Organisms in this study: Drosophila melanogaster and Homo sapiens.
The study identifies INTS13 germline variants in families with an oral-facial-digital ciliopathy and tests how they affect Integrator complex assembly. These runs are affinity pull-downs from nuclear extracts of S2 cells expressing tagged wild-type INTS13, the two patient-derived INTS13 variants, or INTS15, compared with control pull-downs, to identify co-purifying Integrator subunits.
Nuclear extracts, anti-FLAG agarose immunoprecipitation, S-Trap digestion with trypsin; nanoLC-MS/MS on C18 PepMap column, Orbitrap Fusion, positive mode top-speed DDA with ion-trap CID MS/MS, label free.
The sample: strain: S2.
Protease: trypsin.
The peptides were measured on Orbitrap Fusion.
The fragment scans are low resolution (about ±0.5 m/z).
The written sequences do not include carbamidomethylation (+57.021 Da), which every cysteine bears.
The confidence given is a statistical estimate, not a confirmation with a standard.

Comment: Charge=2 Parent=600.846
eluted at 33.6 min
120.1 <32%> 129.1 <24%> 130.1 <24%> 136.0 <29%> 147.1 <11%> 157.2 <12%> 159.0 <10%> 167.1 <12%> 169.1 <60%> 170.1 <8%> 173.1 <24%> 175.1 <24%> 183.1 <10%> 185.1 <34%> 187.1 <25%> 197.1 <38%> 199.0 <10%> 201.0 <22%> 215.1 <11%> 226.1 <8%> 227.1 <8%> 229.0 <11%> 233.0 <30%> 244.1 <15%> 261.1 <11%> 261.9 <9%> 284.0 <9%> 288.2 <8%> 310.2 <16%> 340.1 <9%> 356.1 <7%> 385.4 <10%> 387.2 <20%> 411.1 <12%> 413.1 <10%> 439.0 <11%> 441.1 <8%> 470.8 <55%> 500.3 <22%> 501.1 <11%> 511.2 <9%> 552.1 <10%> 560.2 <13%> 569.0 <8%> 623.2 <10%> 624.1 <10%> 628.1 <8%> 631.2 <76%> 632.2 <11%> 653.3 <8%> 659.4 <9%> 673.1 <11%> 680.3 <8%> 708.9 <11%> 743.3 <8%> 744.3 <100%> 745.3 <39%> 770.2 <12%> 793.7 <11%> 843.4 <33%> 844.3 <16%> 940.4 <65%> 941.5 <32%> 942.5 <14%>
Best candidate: EMPVLMIVLR
Confidence in the match: 99%
Mods: none
Calculated monoisotopic mass: 1199.6770 Da
Bonds covered: 8 of 9
Assigned peaks:
120.1 <32%> [unknown] 129.1 <24%> [unknown] 130.1 <24%> [unknown] 136.0 <29%> [unknown] 147.1 <11%> [unknown] 157.2 <12%> [unknown] 159.0 <10%> [unknown] 167.1 <12%> [unknown] 169.1 <60%> [unknown] 170.1 <8%> [unknown] 173.1 <24%> [unknown] 175.1 <24%> [y1] 183.1 <10%> [unknown] 185.1 <34%> [unknown] 187.1 <25%> [unknown] 197.1 <38%> [unknown] 199.0 <10%> [unknown] 201.0 <22%> [unknown] 215.1 <11%> [unknown] 226.1 <8%> [unknown] 227.1 <8%> [unknown] 229.0 <11%> [unknown] 233.0 <30%> [a2] 244.1 <15%> [unknown] 261.1 <11%> [b2] 261.9 <9%> [unknown] 284.0 <9%> [unknown] 288.2 <8%> [y2] 310.2 <16%> [unknown] 340.1 <9%> [b3-H2O] 356.1 <7%> [unknown] 385.4 <10%> [unknown] 387.2 <20%> [y3] 411.1 <12%> [unknown] 413.1 <10%> [unknown] 439.0 <11%> [b4-H2O] 441.1 <8%> [unknown] 470.8 <55%> [y8 2+] 500.3 <22%> [y4] 501.1 <11%> [unknown] 511.2 <9%> [unknown] 552.1 <10%> [b5-H2O] 560.2 <13%> [unknown] 569.0 <8%> [unknown] 623.2 <10%> [unknown] 624.1 <10%> [unknown] 628.1 <8%> [unknown] 631.2 <76%> [y5] 632.2 <11%> [y5 isotope] 653.3 <8%> [unknown] 659.4 <9%> [unknown] 673.1 <11%> [unknown] 680.3 <8%> [unknown] 708.9 <11%> [unknown] 743.3 <8%> [unknown] 744.3 <100%> [y6] 745.3 <39%> [y6 isotope] 770.2 <12%> [unknown] 793.7 <11%> [unknown] 843.4 <33%> [y7] 844.3 <16%> [y7 isotope] 940.4 <65%> [y8] 941.5 <32%> [y8 isotope] 942.5 <14%> [unknown]